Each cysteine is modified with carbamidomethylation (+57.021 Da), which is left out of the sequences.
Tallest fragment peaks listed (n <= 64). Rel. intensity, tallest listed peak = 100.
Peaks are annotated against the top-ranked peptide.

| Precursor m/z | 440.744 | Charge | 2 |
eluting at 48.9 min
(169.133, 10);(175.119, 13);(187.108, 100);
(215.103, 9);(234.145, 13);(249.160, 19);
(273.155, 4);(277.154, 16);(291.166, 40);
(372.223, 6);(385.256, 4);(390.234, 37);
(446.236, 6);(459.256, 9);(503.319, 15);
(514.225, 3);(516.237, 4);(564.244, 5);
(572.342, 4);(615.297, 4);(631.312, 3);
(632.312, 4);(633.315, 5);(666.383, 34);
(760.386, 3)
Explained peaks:
y2 +SK	234.145
y3 +G	291.166
y4 +V	390.234
y5 +L	503.319
y6 +Y	666.383
b2 +DV	215.103
y3-H2O	273.155
y4-H2O	372.223
a2	187.108
int YL-CO	249.160
int YL	277.154
Top candidate: DVYLVGSK
Confidence in the match: 0.99
Modified residues: none
Formula: C40H65N9O13
Backbone bonds with an ion: 5 of 7
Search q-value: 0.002

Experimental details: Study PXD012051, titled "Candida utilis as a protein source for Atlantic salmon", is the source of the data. Derived from Salmo salar. The proteins had been digested by trypsin. Tandem mass spectra were obtained on Q Exactive.